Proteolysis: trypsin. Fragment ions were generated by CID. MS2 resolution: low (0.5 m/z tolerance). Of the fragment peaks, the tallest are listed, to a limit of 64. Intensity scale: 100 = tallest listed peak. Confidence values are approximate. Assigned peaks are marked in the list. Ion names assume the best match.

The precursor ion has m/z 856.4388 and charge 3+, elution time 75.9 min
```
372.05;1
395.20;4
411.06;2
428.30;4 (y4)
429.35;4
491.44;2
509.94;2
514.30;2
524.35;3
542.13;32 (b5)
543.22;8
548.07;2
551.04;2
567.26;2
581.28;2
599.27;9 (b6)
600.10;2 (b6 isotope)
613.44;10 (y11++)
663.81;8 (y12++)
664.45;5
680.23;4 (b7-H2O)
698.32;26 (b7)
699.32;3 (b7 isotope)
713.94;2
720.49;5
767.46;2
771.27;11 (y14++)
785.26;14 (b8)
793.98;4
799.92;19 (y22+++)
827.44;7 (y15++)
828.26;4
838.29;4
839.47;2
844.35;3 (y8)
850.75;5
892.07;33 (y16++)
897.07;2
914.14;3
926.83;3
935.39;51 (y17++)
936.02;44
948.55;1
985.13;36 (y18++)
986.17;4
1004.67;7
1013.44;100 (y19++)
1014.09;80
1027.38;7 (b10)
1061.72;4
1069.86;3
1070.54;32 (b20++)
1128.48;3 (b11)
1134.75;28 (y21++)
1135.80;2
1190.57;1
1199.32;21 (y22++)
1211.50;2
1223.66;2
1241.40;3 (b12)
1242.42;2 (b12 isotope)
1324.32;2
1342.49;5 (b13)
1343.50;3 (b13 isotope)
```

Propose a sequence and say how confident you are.
GLEELGVSEITITMIHDADDAPIK
Confidence: 0.99

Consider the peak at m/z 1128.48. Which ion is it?
For m/z 1128.48, the assignment is b11: the first 11 residues (GLEELGVSEIT), charge 1+.

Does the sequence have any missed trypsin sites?
The peptide contains none.